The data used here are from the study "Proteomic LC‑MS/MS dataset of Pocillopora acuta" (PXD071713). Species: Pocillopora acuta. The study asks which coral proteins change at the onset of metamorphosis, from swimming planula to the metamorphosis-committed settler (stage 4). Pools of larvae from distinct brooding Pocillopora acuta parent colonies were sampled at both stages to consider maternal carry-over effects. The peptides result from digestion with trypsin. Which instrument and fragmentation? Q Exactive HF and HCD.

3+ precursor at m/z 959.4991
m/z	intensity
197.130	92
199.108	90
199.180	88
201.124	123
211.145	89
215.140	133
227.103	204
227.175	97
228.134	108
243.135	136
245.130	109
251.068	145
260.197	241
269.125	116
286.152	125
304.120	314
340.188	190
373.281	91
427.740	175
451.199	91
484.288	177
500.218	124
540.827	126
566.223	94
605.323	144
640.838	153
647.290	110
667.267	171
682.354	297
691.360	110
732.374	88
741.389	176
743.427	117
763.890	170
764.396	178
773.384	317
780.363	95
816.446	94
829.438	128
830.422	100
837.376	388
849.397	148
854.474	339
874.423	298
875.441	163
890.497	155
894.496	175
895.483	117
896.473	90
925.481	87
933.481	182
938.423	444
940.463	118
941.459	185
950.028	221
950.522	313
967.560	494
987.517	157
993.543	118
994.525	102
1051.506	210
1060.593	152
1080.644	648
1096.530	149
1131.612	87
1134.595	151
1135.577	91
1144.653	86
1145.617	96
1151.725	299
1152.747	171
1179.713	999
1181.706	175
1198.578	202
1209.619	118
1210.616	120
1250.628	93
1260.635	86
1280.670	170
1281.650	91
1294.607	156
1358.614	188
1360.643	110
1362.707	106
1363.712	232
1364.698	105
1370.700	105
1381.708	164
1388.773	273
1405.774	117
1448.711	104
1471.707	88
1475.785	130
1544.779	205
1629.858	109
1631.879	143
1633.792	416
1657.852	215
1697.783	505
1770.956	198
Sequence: TRIPSGELLLVPELC(+57.02)FLTGLTDEM(+15.99)R
Posterior probability: 0.99
Other contenders: nothing close
Molecular formula: C126H210N32O40S2 | Calculated monoisotopic mass: 2875.4824 Da | Matched intensity: 45% | Bond coverage: 15 of 24 | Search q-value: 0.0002
Explained peaks: 340.19 -> internal PEL, 427.74 -> b8^2, 451.20 -> y3, 484.29 -> b9^2, 500.22 -> internal PELC(+57.02), 540.83 -> b10^2, 566.22 -> y4, 647.29 -> internal PELC(+57.02)F, 667.27 -> y5, 741.39 -> b7, 773.38 -> y7-64, 780.36 -> y6, 837.38 -> y7, 849.40 -> y14^2, 854.47 -> b8, 874.42 -> y8-64, 938.42 -> y8, 950.52 -> b9-17, 967.56 -> b9, 987.52 -> y9-64, 1051.51 -> y9, 1080.64 -> b10, 1179.71 -> b11, 1198.58 -> y10, 1294.61 -> y11-64, 1358.61 -> y11, 1388.77 -> b13-17, 1471.71 -> y12, 1633.79 -> y14-64, 1697.78 -> y14